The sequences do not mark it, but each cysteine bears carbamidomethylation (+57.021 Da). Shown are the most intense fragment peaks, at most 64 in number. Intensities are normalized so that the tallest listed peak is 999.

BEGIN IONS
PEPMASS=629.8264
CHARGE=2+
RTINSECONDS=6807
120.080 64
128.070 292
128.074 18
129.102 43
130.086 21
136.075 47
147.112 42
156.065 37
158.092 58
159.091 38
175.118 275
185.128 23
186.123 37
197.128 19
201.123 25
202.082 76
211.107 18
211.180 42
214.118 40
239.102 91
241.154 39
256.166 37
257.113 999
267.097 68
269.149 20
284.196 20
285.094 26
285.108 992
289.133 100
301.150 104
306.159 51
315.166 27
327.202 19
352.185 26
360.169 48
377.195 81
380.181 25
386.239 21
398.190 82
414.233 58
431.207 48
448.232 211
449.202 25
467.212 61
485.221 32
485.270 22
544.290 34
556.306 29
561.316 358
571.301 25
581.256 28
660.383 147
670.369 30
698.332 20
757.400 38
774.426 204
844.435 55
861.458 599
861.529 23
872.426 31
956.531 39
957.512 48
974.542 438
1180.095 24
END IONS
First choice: [Delta:H(2)C(2)]-EELSNVLAAMR
Probability correct: 0.90
Cleavages seen: 10 of 10
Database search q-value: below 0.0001
Source protein: Large ribosomal subunit protein eL36 (RPL36, Q9Y3U8)
Protein's organism: Homo sapiens
Residues the ladder does not order: none
Interpreted peaks: 128.070 = a1 | 156.065 = b1 | 158.092 = y1-NH3 | 175.118 = y1 | 185.128 = internal-LA | 186.123 = internal-NV-CO | 201.123 = internal-LS | 202.082 = internal-SN | 214.118 = internal-NV | 256.166 = internal-LAA | 257.113 = a2 | 267.097 = b2-H2O | 284.196 = internal-VLA | 285.108 = b2 | 289.133 = y2-NH3 | 301.150 = internal-SNV | 306.159 = y2 | 315.166 = internal-LSN | 327.202 = internal-NVL | 360.169 = y3-NH3 | 377.195 = y3 | 380.181 = b3-H2O | 398.190 = b3 | 414.233 = internal-LSNV | 431.207 = y4-NH3 | 448.232 = y4 | 467.212 = b4-H2O | 485.221 = b4 | 544.290 = y5-NH3 | 561.316 = y5 | 581.256 = b5-H2O | 660.383 = y6 | 698.332 = b6 | 757.400 = y7-NH3 | 774.426 = y7 | 844.435 = y8-NH3 | 861.458 = y8 | 956.531 = y9-H2O | 957.512 = y9-NH3 | 974.542 = y9

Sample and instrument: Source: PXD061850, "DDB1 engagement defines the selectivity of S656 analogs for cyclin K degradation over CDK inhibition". Sample from Homo sapiens. The sample: strain: OCI-AML5; material: cells. Enzymatic digestion was performed using trypsin. MS instrument: Q Exactive HF | fragmentation: HCD.